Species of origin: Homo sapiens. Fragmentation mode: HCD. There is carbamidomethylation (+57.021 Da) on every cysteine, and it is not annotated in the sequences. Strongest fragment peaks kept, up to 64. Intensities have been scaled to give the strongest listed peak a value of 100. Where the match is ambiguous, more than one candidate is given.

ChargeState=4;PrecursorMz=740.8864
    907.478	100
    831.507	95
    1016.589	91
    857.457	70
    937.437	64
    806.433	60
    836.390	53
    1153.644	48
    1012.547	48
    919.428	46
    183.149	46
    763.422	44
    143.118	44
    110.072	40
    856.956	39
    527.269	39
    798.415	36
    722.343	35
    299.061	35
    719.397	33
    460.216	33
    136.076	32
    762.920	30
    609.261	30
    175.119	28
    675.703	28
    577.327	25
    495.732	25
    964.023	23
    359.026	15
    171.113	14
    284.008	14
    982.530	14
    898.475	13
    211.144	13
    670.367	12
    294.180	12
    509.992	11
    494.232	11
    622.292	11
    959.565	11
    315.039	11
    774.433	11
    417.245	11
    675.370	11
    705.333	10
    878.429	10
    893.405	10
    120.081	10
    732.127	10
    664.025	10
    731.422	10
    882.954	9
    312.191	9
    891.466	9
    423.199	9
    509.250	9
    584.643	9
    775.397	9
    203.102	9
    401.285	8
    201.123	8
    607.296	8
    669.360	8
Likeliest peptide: VDAHADINTPLTTSSGNLHGQPVSFLLR (confidence 99%)
Elemental formula: C129H206N38O42 | Calculated monoisotopic mass: 2959.5152 Da | Precursor mass error: +0.4 ppm | Intensity explained: 71% | Source protein: Arginase-2, mitochondrial (ARG2, P78540) | Residues: 142-169 | Species: Homo sapiens | Order not shown by the fragments: V1-H4, G16-L18, P22-F25
Explained peaks:
175.119 → y1
401.285 → y3
831.507 → y7
959.565 → y8
1016.589 → y9
1153.644 → y10
577.327 → y10 2+
719.397 → y13 2+
762.920 → y14 2+
806.433 → y15 2+
856.956 → y16 2+
907.478 → y17 2+
964.023 → y18 2+
1012.547 → y19 2+
675.370 → y19 3+
423.199 → b4
494.232 → b5
609.261 → b6
722.343 → b7
836.390 → b8
937.437 → b9
898.475 → y17-H2O 2+
919.428 → b9-H2O
460.216 → b9-H2O 2+
183.149 → int(PL-CO)
203.102 → int(TT)
211.144 → int(PL)
294.180 → int(TPL-H2O)
312.191 → int(TPL)
110.072 → Imm-H
120.081 → Imm-F
763.422 → y14 2+ iso1
857.457 → y16 2+ iso1